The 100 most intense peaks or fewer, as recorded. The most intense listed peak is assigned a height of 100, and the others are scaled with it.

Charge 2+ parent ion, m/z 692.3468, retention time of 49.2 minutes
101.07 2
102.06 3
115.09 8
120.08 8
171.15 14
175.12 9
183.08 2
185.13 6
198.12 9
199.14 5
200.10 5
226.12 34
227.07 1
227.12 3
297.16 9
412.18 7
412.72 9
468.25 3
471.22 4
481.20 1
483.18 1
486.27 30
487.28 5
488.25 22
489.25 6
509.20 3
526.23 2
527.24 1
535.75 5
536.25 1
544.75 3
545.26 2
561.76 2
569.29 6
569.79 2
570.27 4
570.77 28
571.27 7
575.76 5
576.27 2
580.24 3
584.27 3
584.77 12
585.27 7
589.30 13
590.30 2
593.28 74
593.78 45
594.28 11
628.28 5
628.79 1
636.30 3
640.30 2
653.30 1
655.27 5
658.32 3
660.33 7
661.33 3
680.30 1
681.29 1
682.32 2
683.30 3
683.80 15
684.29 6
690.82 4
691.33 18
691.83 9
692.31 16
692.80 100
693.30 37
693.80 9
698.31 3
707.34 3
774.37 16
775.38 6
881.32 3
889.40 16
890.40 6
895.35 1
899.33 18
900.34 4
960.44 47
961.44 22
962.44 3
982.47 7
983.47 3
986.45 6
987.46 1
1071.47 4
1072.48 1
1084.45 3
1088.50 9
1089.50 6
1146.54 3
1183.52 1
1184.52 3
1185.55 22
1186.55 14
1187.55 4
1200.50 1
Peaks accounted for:
175.12 y1
488.25 y4
589.30 y5
660.33 y6
774.37 y7
889.40 y8
960.44 y9
1088.50 y10
544.75 y10^2+
1185.55 y11
593.28 y11^2+
199.14 b2
471.22 y4-NH3
1071.47 y10-NH3
535.75 y10-H2O^2+
584.27 y11-H2O^2+
584.77 y11-NH3^2+
707.34 b7-NH3
171.15 a2
198.12 int. PQ-CO
200.10 int. QA
226.12 int. PQ
297.16 int. PQA
412.18 int. PQAD
526.23 int. PQADN
101.07 imm. Q
102.06 imm. E
227.12 int. PQ 13C
489.25 y4 13C
536.25 y10-H2O^2+ 13C
585.27 y11-NH3^2+ 13C
590.30 y5 13C
593.78 y11^2+ 13C
594.28 y11^2+ 13C2
661.33 y6 13C
775.38 y7 13C
890.40 y8 13C
961.44 y9 13C
962.44 y9 13C2
1072.48 y10-NH3 13C
1089.50 y10 13C
1186.55 y11 13C
1187.55 y11 13C2
Best match: VVPQADNATPSER
Match confidence: 0.99
PTMs: none; Elemental formula: C57H94N18O22; Precursor error: +0.0 ppm; Explained intensity: 53%; Protein match: DnaJ homolog subfamily C member 2 (DNAJC2, Q99543); Protein positions: 531-543; Protein's organism: Homo sapiens; Precursor neutral mass: 1382.679 Da

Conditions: Organism(s): Homo sapiens. Recorded for this sample: material: cultured cells; method: SILAC triplex (light, medium, heavy), Q Exactive HCD DDA; mixed cell types: embryonic stem cells, embryonic stem cell-derived MSC, bone marrow-derived MSC; extract: cytosolic protein fraction; fraction: 1. MS/MS fragmentation: HCD.